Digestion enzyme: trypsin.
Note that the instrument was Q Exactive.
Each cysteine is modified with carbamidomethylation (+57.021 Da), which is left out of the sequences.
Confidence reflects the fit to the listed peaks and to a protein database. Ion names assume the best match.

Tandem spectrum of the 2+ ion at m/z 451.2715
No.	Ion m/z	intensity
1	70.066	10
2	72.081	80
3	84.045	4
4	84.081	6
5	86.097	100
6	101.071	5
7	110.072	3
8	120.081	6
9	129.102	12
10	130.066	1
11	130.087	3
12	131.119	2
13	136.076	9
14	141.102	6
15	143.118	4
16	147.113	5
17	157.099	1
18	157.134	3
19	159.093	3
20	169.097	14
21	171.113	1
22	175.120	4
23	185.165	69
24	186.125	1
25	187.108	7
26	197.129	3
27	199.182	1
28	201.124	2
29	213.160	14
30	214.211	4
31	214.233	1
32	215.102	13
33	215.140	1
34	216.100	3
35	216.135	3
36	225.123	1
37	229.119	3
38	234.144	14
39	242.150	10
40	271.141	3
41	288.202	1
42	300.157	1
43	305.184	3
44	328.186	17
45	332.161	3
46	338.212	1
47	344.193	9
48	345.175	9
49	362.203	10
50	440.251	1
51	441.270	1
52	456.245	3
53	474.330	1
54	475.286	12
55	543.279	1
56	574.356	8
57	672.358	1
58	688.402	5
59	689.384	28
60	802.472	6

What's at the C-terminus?
The residue is lysine (K).

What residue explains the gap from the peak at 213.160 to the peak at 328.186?
The spacing comes out at 115.026. That corresponds to aspartate (D), residue mass 115.027.

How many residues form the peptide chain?
Its length is 8 residues.

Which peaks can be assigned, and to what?
imm(L/I) 86.097 | imm(V) 72.081 | a2 185.165 | y6 689.384 | b3 328.186 | b2 213.160 | y2 234.144 | int(DV) 215.102 | y4 475.286 | y1-H2O 129.102 | int(LQ) 242.150 | y3 362.203 | y3-NH3 345.175 | y3-H2O 344.193 | y5 574.356 | int(DV-CO) 187.108 | imm(K-NH3) 84.081 | y7 802.472 | y1 147.113 | imm(Q) 101.071 | imm(Q-NH3) 84.045 | int(LD) 229.119 | y2-H2O 216.135 | y1-NH3 130.087 | int(DVLQ) 456.245 | int(LD-CO) 201.124 | y6-NH3 672.358 | int(LDVL) 441.270

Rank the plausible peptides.
VLDVLQSK
Confidence: very high, 99%

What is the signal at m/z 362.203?
m/z 362.203 is identified as y3, representing the last 3 residues (QSK), charge 1+.

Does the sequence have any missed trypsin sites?
None.